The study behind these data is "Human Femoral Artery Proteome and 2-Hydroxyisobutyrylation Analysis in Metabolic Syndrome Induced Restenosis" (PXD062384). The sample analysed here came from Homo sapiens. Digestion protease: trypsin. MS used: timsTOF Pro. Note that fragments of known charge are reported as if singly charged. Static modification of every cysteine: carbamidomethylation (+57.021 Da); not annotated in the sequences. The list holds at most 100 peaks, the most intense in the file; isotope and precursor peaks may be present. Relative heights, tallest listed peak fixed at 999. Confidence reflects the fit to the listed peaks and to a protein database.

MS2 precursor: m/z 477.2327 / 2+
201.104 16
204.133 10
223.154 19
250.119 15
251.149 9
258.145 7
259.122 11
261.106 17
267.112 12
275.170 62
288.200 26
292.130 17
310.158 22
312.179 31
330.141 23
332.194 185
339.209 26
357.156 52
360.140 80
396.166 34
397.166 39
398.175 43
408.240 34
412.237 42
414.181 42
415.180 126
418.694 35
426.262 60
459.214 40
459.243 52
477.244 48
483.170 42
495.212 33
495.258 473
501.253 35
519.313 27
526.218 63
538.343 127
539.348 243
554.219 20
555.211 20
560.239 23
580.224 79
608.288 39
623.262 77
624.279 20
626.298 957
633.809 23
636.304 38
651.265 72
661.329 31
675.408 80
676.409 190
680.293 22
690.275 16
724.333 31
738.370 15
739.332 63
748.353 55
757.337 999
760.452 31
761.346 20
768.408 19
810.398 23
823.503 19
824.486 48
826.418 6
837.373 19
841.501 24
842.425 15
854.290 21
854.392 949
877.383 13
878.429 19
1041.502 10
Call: VPMMYGAGK
ID confidence: 99%
Error: -0.2 ppm
Explained intensity: 62%
Bond coverage: 7 of 8
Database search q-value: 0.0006
From protein: Protein Z-dependent protease inhibitor (SERPINA10, Q9UK55)
Location: 266-274
Protein's organism: Homo sapiens
Precursor neutral mass: 952.451 Da
Assignments: y7 757.337; y6 626.298; y8 854.392; y5 495.258; y4 332.194; PMM internal 360.140; PMMYG internal 580.224; PMMYGA internal 651.265; y3 275.170; b4 459.214; b3-H2O 310.158; y8-NH3 837.373; YGA internal 292.130; y2 204.133; y3-NH3 258.145